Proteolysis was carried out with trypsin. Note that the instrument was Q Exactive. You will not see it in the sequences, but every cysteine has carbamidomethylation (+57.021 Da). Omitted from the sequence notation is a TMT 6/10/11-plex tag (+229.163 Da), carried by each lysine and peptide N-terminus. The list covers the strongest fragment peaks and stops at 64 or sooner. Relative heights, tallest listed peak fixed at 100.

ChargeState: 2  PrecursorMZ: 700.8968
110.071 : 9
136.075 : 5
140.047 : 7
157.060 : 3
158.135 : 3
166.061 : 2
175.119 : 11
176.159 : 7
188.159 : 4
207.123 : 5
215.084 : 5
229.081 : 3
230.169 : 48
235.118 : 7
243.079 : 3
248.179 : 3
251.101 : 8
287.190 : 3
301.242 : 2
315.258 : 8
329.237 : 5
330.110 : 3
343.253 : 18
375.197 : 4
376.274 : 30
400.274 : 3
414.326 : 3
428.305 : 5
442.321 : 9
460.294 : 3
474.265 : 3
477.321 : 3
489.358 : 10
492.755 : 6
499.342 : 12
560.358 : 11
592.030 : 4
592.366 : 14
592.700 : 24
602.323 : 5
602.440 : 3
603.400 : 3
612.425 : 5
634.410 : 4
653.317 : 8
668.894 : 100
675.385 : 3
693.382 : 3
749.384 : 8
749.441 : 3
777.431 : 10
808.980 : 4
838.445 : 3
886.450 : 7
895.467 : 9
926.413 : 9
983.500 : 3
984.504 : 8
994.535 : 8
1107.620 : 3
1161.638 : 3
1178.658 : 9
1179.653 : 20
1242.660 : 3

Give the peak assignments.
mz,ion
668.894,precursor-CH4SO++
230.169,tag ion
376.274,y1
343.253,b1
499.342,b3
560.358,y3-CH4SO
777.431,b5
895.467,y6-CH4SO
442.321,b2
994.535,y7-CH4SO
315.258,a1
136.075,Imm-Y
414.326,a2
460.294,y2-NH3
675.385,y4-CH4SO
477.321,y2
749.441,a5
838.445,y5-CH4SO

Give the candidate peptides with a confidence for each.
{"LVGYDM(ox)TK": "high"}

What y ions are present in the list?
y1 and y2.

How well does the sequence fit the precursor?
Against the calculated m/z of 700.8966, the error is +0.3 ppm.

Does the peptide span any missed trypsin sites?
No missed sites.